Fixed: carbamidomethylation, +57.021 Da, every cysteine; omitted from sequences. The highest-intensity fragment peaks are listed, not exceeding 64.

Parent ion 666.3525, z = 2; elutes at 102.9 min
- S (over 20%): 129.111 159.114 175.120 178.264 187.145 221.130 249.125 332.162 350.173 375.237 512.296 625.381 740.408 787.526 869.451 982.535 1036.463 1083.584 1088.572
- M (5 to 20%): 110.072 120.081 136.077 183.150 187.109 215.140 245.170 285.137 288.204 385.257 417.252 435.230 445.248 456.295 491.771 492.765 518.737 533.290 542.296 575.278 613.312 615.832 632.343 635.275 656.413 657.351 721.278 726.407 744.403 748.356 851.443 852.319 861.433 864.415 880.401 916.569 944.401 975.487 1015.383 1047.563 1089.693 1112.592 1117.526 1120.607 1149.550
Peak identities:
- 869.45: y(7)
- 221.13: a(2)
- 1083.58: y(9)
- 982.54: y(8)
- 249.13: b(2)
- 740.41: y(6)
- 175.12: y(1)
- 625.38: y(5)
- 187.15: int TI-CO
- 332.16: b(3)-H2O
- 512.30: y(4)
- 350.17: b(3)
- 375.24: y(3)
- 542.30: y(9)²⁺
- 120.08: immonium F
- 657.35: prec-H2O²⁺
- 110.07: immonium H
- 215.14: int TI
- 491.77: y(8)²⁺
- 533.29: y(9)-H2O²⁺
- 435.23: y(7)²⁺
- 288.20: y(2)
- 445.25: b(4)-H2O
- 615.83: y(10)²⁺
- 851.44: y(7)-H2O
Top hit: TFTIEDIHSIR [very strong, 99%]
Mods: none; Molecular formula: C59H94N16O19; Calculated monoisotopic mass: 1330.6881 Da; Intensity explained: 59%; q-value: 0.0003; Protein match: Plasmid partitioning protein RepAd (RHE_PD00352, O33977); Location: 86-96; Measured neutral mass: 1330.690 Da; Order not fixed by the main ion series: none

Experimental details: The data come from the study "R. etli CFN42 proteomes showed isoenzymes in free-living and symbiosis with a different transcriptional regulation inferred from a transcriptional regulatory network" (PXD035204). Source organism: Rhizobium etli CFN 42. Sample conditions: strain: CFN42; material: bacteroids from root nodules; setting: symbiosis with Phaseolus vulgaris; time: 18 days post-inoculation. Protease: trypsin. Acquisition: HCD on LTQ.